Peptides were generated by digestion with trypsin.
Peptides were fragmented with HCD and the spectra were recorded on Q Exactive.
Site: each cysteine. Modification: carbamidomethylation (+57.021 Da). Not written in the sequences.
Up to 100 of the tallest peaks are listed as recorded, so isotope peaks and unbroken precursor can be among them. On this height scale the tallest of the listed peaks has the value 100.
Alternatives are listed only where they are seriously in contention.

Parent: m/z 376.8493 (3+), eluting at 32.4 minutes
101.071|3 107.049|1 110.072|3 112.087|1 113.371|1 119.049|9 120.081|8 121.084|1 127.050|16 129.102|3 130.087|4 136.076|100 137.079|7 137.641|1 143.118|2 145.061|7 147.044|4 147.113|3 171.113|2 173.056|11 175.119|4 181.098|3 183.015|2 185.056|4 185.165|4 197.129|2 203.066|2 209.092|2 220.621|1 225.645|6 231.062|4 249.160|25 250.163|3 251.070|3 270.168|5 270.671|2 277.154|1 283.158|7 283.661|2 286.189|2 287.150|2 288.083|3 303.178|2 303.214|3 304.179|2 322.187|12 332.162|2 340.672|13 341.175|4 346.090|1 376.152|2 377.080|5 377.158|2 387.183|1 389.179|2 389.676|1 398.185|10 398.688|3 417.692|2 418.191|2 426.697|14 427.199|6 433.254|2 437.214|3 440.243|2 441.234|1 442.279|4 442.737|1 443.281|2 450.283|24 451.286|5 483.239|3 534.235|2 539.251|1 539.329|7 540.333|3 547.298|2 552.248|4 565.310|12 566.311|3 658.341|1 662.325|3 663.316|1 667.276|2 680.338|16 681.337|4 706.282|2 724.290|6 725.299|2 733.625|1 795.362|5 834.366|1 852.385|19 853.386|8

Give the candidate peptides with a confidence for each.
1) YIGDDDFRK	very high

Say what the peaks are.
112.087 → Imm-R-NH3
120.081 → Imm-F
121.084 → Imm-F M+1
129.102 → y1-H2O
130.087 → y1-NH3
136.076 → Imm-Y
137.079 → Imm-Y M+1
143.118 → int(IG-CO)
145.061 → int(GD-CO)
147.113 → y1
171.113 → int(IG)
173.056 → int(GD)
203.066 → int(DD-CO)
225.645 → y3++
231.062 → int(DD)
249.160 → a2
250.163 → a2 M+1
277.154 → b2
283.158 → y4++
283.661 → y4++ M+1
286.189 → y2-NH3
288.083 → int(GDD)
303.214 → y2
304.179 → int(FR)
332.162 → y5-NH3++
340.672 → y5++
341.175 → y5++ M+1
346.090 → int(DDD)
389.179 → y6-H2O++
389.676 → y6-NH3++
398.185 → y6++
398.688 → y6++ M+1
417.692 → y7-H2O++
418.191 → y7-H2O++ M+1
426.697 → y7++
427.199 → y7++ M+1
433.254 → y3-NH3
450.283 → y3
451.286 → y3 M+1
483.239 → y8++
534.235 → int(DDFR)
547.298 → y4-H2O
565.310 → y4
566.311 → y4 M+1
662.325 → y5-H2O
663.316 → y5-NH3
680.338 → y5
681.337 → y5 M+1
795.362 → y6
834.366 → y7-H2O
852.385 → y7
853.386 → y7 M+1

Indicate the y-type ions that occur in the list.
y1, y2, y3, y4, y5, y6, y7 and y8.

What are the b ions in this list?
b2.